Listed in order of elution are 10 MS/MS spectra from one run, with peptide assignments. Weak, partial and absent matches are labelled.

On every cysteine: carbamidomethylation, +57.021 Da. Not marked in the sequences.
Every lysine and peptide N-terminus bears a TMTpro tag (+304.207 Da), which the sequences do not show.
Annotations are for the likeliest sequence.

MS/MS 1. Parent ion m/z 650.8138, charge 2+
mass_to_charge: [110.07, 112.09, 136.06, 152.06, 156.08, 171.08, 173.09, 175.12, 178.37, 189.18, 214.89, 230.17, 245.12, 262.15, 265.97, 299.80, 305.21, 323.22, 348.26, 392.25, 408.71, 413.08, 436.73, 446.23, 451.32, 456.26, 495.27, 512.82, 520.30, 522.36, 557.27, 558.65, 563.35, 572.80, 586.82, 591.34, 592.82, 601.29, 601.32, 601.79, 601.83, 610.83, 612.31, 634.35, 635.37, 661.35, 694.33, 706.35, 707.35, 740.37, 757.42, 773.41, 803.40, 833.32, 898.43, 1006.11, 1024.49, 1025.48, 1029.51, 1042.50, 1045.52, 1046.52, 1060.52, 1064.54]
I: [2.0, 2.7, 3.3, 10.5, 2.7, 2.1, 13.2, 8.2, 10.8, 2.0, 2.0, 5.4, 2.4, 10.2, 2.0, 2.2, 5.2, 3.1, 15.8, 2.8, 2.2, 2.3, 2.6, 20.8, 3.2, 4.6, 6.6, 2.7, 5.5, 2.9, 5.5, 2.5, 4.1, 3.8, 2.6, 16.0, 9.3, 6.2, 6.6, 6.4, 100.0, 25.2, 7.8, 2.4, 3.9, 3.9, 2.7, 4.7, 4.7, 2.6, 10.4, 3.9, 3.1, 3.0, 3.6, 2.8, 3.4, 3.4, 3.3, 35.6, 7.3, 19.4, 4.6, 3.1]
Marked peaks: 175.12 [y1 +R]; 262.15 [y2 +S]; 446.23 [y4 +PS]; 392.25 [b1 +S]; 520.30 [b3 +AG]; 591.34 [b4 +A]; 245.12 [y2-NH3]; 612.31 [y6-H3PO4]; 740.37 [y8-H3PO4]; 757.42 [b6-H3PO4]; 563.35 [a4]; 601.83 [parent-H3PO4 2+]; 112.09 [imm R-NH3]; 305.21 [whole tag]
Proposed peptide: SAGAPS(ph)PSSR [99%]
Modified residues: phosphorylation on S6 | Matched intensity: 41% | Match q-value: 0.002 | Taxon: Mus musculus | Measured neutral mass: 1299.613 Da | Order not fixed by the main ion series: A2-G3, P5-S6, P7-S8

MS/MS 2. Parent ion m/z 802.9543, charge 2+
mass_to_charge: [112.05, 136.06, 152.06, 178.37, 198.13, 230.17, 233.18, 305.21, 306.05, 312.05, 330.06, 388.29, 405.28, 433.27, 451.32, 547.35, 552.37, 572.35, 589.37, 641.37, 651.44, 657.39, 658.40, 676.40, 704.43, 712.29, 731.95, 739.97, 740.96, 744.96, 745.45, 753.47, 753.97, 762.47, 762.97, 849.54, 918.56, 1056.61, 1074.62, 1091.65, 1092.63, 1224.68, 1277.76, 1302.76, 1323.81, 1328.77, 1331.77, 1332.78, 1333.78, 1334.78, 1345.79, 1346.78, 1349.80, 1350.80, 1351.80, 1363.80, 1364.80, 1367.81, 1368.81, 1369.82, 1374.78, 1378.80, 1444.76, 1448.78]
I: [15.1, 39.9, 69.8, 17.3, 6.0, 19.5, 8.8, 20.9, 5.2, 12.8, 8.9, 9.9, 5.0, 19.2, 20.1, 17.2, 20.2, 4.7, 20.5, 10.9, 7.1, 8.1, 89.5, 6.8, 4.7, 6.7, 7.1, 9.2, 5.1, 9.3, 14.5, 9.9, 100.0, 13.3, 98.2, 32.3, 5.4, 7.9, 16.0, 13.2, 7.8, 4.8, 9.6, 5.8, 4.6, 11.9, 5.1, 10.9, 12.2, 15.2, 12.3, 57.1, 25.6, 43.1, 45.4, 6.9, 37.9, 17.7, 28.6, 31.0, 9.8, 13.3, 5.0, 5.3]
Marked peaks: 451.32 [y1 +K]; 552.37 [y2 +T]; 651.44 [y3 +V]; 849.54 [y5 +PT]; 433.27 [b1 +Q]; 589.37 [b2 +R]; 918.56 [y6-H3PO4]; 572.35 [b2-NH3]; 658.40 [b3-H3PO4]; 1056.61 [b7-H3PO4]; 405.28 [a1]; 753.97 [parent-H3PO4 2+]; 305.21 [whole tag]
Proposed peptide: QRS(ph)PTVTK [90%]; QRSPT(ph)VTK [5%]
Modified residues: phosphorylation on S3 | Matched intensity: 28% | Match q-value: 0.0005 | Taxon: Mus musculus | Measured neutral mass: 1603.894 Da | Order not fixed by the main ion series: P4-T5

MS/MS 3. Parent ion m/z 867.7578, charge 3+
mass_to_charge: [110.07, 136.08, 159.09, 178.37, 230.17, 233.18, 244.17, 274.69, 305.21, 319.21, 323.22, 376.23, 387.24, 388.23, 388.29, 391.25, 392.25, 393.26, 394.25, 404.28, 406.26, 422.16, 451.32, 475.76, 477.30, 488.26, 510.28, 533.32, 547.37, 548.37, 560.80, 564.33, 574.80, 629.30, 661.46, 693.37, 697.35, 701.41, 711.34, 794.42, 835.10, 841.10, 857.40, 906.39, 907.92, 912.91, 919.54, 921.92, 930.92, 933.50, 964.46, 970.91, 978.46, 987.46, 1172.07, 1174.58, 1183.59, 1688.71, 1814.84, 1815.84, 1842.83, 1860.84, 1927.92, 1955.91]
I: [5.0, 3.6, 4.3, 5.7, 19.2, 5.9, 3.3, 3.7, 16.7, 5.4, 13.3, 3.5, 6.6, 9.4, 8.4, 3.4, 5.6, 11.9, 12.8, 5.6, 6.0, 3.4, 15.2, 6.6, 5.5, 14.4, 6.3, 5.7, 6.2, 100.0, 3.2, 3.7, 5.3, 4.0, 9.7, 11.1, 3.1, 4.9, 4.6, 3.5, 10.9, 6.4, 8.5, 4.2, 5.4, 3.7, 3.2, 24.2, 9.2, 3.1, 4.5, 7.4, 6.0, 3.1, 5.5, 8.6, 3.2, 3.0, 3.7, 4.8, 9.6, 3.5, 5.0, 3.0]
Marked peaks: 451.32 [y1 +K]; 548.37 [y2 +P]; 274.69 [y2 2+]; 661.46 [y3 +I]; 919.54 [y5 +EE]; 406.26 [b1 +T]; 477.30 [b2 +A]; 564.33 [b3 +S]; 693.37 [b4 +E]; 794.42 [b5 +T]; 475.76 [b6 2+ +R]; 906.39 [b13 2+]; 970.91 [b14 2+ +E]; 387.24 [y4-NH3 2+]; 933.50 [b6-NH3]; 510.28 [b7-H3PO4 2+]; 574.80 [b8-H3PO4 2+]; 711.34 [b11-H3PO4 2+]; 857.40 [b13-H3PO4 2+]; 1842.83 [b14-H3PO4]; 921.92 [b14-H3PO4 2+]; 1955.91 [b15-H3PO4]; 978.46 [b15-H3PO4 2+]; 835.10 [parent-H3PO4 3+]; 422.16 [EYE internal]; 136.08 [imm Y]; 305.21 [whole tag]
Proposed peptide: TASETRS(ph)EGSEYEEIPK [98%]
Modified residues: phosphorylation on S7 | Matched intensity: 55% | Taxon: Mus musculus | Measured neutral mass: 2600.252 Da | Order not fixed by the main ion series: S7-Y12

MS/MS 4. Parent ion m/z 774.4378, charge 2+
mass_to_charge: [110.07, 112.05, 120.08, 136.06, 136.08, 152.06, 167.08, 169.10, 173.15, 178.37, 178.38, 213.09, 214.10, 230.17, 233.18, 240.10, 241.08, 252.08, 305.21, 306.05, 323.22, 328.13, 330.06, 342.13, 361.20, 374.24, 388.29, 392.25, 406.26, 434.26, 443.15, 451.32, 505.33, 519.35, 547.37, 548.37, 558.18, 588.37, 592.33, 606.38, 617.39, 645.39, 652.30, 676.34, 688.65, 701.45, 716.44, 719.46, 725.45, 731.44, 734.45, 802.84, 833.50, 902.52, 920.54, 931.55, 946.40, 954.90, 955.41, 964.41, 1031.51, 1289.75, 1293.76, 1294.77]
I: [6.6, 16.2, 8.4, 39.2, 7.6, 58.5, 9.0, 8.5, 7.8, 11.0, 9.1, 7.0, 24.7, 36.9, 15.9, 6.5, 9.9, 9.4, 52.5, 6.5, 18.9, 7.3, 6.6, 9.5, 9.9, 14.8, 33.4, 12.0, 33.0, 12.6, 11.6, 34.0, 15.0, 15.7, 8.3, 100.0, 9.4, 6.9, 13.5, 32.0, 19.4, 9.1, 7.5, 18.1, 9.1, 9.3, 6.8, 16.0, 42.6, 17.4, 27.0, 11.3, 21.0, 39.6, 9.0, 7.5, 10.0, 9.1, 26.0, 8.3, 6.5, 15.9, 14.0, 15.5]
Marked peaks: 451.32 [y1 +K]; 548.37 [y2 +P]; 406.26 [b1 +T]; 519.35 [b2 +I]; 606.38 [b3 +S]; 719.46 [b4 +I]; 833.50 [b5 +N]; 617.39 [y3-H3PO4]; 731.44 [y4-H3PO4]; 931.55 [y6-H3PO4]; 588.37 [b3-H2O]; 701.45 [b4-H2O]; 902.52 [b6-H3PO4]; 725.45 [parent-H3PO4 2+]; 305.21 [whole tag]
Proposed peptide: TISINS(ph)PK [99%]
Modified residues: phosphorylation on S6 | Matched intensity: 40% | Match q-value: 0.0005 | Taxon: Mus musculus | Measured neutral mass: 1546.861 Da | Order not fixed by the main ion series: none

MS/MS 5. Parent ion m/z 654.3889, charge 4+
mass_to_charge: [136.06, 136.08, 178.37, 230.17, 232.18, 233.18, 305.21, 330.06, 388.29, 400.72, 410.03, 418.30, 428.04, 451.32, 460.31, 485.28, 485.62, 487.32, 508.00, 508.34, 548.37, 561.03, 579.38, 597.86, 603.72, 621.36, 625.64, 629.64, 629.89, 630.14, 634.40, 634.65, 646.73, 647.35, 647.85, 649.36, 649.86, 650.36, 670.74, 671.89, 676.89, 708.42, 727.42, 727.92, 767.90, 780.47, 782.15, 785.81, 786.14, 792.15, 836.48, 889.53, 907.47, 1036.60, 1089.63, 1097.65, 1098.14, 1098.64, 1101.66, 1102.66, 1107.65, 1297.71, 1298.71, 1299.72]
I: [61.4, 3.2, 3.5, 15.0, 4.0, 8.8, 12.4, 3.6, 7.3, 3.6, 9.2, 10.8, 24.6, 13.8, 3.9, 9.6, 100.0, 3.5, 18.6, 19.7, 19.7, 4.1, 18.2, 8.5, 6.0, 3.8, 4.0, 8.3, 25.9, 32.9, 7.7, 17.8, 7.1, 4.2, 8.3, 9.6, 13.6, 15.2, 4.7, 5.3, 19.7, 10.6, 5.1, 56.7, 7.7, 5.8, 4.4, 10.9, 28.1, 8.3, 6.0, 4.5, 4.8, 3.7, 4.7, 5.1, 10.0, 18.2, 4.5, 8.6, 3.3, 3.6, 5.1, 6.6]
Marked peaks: 451.32 [y1 +K]; 508.34 [y2 +G]; 579.38 [y3 +A]; 708.42 [y4 +E]; 836.48 [y5 +Q]; 1036.60 [y7 +SL]; 418.30 [b1 +L]; 460.31 [b3-H3PO4 2+]; 629.89 [parent-H3PO4 4+]; 305.21 [whole tag]; 630.14 [parent-H3PO4 4+ iso1]
Proposed peptide: LKS(ph)KESLQEAGK [85%]
Modified residues: phosphorylation on S3 | Matched intensity: 20% | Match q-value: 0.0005 | Taxon: Mus musculus | Measured neutral mass: 2613.526 Da | Order not fixed by the main ion series: K2-E5, S6-L7

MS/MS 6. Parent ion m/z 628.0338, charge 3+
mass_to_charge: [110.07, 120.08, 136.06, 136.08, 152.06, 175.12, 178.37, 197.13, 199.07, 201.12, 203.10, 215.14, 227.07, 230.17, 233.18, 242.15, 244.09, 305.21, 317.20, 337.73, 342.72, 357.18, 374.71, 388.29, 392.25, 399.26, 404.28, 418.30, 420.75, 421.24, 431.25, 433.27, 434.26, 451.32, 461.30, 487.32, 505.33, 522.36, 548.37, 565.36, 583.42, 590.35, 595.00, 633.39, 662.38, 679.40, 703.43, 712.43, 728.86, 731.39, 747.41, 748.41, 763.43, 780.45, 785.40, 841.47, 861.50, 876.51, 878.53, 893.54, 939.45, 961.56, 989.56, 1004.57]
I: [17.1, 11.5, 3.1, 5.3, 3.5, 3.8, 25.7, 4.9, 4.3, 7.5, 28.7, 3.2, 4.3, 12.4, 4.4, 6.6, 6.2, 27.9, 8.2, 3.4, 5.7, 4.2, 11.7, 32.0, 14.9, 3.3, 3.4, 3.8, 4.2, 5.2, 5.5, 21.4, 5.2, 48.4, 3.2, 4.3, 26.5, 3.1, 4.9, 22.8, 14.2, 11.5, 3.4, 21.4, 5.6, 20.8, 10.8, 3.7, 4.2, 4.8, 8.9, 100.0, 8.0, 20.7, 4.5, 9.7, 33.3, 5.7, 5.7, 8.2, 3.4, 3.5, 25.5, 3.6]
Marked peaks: 451.32 [y1 +K]; 565.36 [y2 +N]; 679.40 [y3 +N]; 780.45 [y4 +T]; 893.54 [y5 +L]; 392.25 [b1 +S]; 505.33 [b2 +L]; 633.39 [b3 +Q]; 748.41 [b4 +D]; 861.50 [b5 +L]; 989.56 [b6 +Q]; 662.38 [y3-NH3]; 763.43 [y4-NH3]; 876.51 [y5-NH3]; 1004.57 [y6-NH3]; 487.32 [b2-H2O]; 731.39 [b4-NH3]; 961.56 [a6]; 197.13 [LT-H2O internal]; 215.14 [LT internal]; 242.15 [LQ internal]; 244.09 [QD internal]; 357.18 [LQD internal]; 305.21 [whole tag]
Proposed peptide: SLQDLQLTNNK [99%]
Modified residues: only the fixed ones | Matched intensity: 56% | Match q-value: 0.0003 | Taxon: Mus musculus | Measured neutral mass: 1881.080 Da | Order not fixed by the main ion series: none

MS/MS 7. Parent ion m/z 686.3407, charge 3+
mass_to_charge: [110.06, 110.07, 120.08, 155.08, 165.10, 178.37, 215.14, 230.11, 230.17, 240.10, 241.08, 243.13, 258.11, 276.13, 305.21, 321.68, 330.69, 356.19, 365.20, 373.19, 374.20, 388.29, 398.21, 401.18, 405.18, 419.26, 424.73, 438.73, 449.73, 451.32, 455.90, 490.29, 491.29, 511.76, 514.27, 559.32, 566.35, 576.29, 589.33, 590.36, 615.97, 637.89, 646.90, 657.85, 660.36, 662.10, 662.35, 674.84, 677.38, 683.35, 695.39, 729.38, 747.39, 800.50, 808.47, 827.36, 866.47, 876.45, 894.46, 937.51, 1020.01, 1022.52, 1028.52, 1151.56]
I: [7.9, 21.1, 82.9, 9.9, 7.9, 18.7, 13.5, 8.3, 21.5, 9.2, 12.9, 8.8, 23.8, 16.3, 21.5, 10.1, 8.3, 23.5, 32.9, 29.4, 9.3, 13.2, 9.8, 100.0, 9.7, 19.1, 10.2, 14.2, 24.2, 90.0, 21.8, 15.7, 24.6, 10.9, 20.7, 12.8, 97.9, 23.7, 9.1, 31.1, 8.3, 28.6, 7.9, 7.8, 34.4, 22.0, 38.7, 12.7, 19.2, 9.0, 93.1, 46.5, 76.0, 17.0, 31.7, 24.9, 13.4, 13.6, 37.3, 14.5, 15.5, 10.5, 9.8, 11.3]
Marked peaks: 451.32 [y1 +K]; 566.35 [y2 +D]; 695.39 [y3 +E]; 808.47 [y4 +L]; 937.51 [y5 +E]; 419.26 [b1 +N]; 490.29 [b2 +A]; 677.38 [y3-H2O]; 559.32 [b3-H3PO4]; 660.36 [b4-H3PO4]; 747.39 [b5-H3PO4]; 827.36 [b5-H2O]; 894.46 [b6-H3PO4]; 1022.52 [b7-H3PO4]; 1151.56 [b8-H3PO4]; 215.14 [EL-CO internal]; 230.11 [QE-CO internal]; 240.10 [QE-H2O internal]; 243.13 [EL internal]; 258.11 [QE internal]; 276.13 [FQ internal]; 405.18 [FQE internal]; 120.08 [imm F]; 305.21 [whole tag]
Proposed peptide: NAS(ph)TSFQELEDK [95%]
Modified residues: phosphorylation on S3 | Matched intensity: 50% | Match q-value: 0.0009 | Taxon: Mus musculus | Measured neutral mass: 2056.000 Da | Order not fixed by the main ion series: S3-Q7

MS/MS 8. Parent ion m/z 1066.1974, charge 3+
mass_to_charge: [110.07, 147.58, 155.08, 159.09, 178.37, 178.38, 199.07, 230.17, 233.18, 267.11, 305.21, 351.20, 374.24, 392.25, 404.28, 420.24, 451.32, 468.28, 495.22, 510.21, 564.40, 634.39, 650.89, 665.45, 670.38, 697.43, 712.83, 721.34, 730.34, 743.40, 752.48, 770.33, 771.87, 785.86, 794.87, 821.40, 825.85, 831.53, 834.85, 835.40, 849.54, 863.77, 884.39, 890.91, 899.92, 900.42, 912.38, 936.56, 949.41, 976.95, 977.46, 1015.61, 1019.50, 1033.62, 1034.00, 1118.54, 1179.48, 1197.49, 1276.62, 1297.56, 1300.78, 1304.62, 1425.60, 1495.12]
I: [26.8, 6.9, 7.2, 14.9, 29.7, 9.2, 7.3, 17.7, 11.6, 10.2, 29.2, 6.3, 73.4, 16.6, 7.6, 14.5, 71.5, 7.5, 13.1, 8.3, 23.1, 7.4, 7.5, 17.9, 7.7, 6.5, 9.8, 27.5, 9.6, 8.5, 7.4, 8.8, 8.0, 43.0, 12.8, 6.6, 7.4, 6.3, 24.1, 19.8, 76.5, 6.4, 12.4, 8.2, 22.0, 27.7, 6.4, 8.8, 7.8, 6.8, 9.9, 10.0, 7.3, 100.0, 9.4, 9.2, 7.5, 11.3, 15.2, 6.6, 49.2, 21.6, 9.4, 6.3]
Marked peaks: 451.32 [y1 +K]; 564.40 [y2 +L]; 665.45 [y3 +T]; 752.48 [y4 +S]; 849.54 [y5 +P]; 936.56 [y6 +S]; 1033.62 [y7 +P]; 1300.78 [y10 +PGL]; 650.89 [y10 2+]; 770.33 [b5]; 834.85 [b13 2+]; 884.39 [b14 2+ +V]; 831.53 [y5-H2O]; 1015.61 [y7-H2O]; 1118.54 [b10-H3PO4]; 1304.62 [b11-H3PO4]; 721.34 [b12-H3PO4 2+]; 785.86 [b13-H3PO4 2+]; 825.85 [b13-H2O 2+]; 835.40 [b14-H3PO4 2+]; 899.92 [b15-H3PO4 2+]; 976.95 [b17-H3PO4 2+]; 155.08 [PG internal]; 267.11 [HE internal]; 495.22 [HEVE internal]; 510.21 [GWHE internal]; 110.07 [imm H]; 159.09 [imm W]; 305.21 [whole tag]; 900.42 [b15-H3PO4 2+ iso1]; 977.46 [b17-H3PO4 2+ iso1]
Proposed peptide: S(ph)PGSGSQSSGWHEVEPGLPSPSTLK [45%]; SPGSGS(ph)QSSGWHEVEPGLPSPSTLK [20%]; SPGS(ph)GSQSSGWHEVEPGLPSPSTLK [20%]; SPGSGSQS(ph)SGWHEVEPGLPSPSTLK [5%]
Taxon: Mus musculus | Measured neutral mass: 3195.570 Da

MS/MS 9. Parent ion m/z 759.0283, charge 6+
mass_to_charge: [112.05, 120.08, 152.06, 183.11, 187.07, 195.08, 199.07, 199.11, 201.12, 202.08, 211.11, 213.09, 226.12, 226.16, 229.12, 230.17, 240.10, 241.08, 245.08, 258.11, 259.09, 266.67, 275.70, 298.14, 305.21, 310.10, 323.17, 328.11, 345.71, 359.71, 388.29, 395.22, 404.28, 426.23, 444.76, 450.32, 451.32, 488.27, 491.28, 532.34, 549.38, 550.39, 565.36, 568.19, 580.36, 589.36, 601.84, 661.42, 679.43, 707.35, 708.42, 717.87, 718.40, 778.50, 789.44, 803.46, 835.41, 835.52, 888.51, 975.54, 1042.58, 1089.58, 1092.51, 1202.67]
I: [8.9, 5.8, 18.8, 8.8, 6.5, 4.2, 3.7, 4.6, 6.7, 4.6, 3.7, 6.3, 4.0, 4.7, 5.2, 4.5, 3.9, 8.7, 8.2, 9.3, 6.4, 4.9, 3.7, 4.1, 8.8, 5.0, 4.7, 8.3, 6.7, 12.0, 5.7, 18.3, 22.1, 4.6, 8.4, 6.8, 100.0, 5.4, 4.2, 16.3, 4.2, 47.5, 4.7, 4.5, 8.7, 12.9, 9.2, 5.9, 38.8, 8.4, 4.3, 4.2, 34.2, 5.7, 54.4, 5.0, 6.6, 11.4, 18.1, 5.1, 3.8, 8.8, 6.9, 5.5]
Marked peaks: 451.32 [y1 +K]; 226.16 [y1 2+]; 550.39 [y2 +V]; 275.70 [y2 2+]; 679.43 [y3 +E]; 778.50 [y4 +V]; 835.52 [y5 +G]; 404.28 [b1 +V]; 532.34 [b2 +Q]; 589.36 [b3 +G]; 718.40 [b4 +E]; 789.44 [b5 +A]; 888.51 [b6 +V]; 975.54 [b7 +S]; 1089.58 [b8 +N]; 1202.67 [b9 +I]; 661.42 [y3-H2O]; 183.11 [TV-H2O internal]; 187.07 [GE internal]; 199.11 [PT internal]; 201.12 [TV internal]; 202.08 [SN internal]; 211.11 [EV-H2O internal]; 229.12 [EV internal]; 240.10 [QE-H2O internal]; 241.08 [EE-H2O internal]; 245.08 [DE internal]; 258.11 [QE internal]; 259.09 [EE internal]; 426.23 [PTVQ internal]; 305.21 [whole tag]
Proposed peptide: VQGEAVSNIQENTQT(ph)PTVQEESEEEEVDETGVEVK [35%]; VQGEAVSNIQENTQTPTVQEESEEEEVDET(ph)GVEVK [25%]; VQGEAVSNIQENTQTPTVQEES(ph)EEEEVDETGVEVK [15%]; VQGEAVSNIQENT(ph)QTPTVQEESEEEEVDETGVEVK [10%]
Measured neutral mass: 4548.126 Da

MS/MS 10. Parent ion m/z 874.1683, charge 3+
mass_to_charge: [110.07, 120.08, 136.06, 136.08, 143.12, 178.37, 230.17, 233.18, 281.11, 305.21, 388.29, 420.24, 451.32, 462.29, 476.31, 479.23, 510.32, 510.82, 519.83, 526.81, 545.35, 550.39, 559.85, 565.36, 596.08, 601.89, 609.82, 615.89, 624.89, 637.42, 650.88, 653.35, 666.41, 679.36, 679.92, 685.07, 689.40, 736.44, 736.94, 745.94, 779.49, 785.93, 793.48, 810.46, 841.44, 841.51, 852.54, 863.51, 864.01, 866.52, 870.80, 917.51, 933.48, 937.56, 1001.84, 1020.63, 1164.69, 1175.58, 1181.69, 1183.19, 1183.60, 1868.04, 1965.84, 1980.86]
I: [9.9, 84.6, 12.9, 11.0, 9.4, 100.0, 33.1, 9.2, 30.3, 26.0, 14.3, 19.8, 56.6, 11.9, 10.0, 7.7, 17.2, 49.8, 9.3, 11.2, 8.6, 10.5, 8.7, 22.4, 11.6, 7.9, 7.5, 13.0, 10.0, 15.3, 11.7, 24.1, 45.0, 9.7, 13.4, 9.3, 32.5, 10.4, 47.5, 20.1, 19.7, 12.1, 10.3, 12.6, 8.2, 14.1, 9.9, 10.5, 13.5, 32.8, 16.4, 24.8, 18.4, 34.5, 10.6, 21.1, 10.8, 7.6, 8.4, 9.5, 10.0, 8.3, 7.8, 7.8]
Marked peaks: 451.32 [y1 +K]; 565.36 [y2 +N]; 666.41 [y3 +T]; 779.49 [y4 +I]; 866.52 [y5 +S]; 937.56 [y6 +A]; 1164.69 [y8 +NL]; 420.24 [b1 +D]; 852.54 [b2 +K]; 476.31 [b3 2+ +V]; 785.93 [b8 2+]; 1020.63 [b4-H3PO4]; 510.82 [b4-H3PO4 2+]; 615.89 [b6-H3PO4 2+]; 679.92 [b7-H3PO4 2+]; 736.94 [b8-H3PO4 2+]; 793.48 [b9-H3PO4 2+]; 841.51 [parent-H3PO4 3+]; 305.21 [whole tag]
Proposed peptide: DKVS(ph)PLQNLASITNK [99%]
Modified residues: phosphorylation on S4 | Matched intensity: 39% | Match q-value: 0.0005 | Taxon: Mus musculus | Measured neutral mass: 2619.483 Da | Order not fixed by the main ion series: S4-Q7

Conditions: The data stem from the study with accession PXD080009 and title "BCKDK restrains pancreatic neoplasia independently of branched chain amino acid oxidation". Taxonomy: Mus musculus. The sample: material: pancreas tissue; extract: phosphopeptide enrichment (Fe-NTA). Enzymatic digestion was performed using trypsin. Mass spectrometer Orbitrap Fusion Lumos, fragmentation HCD.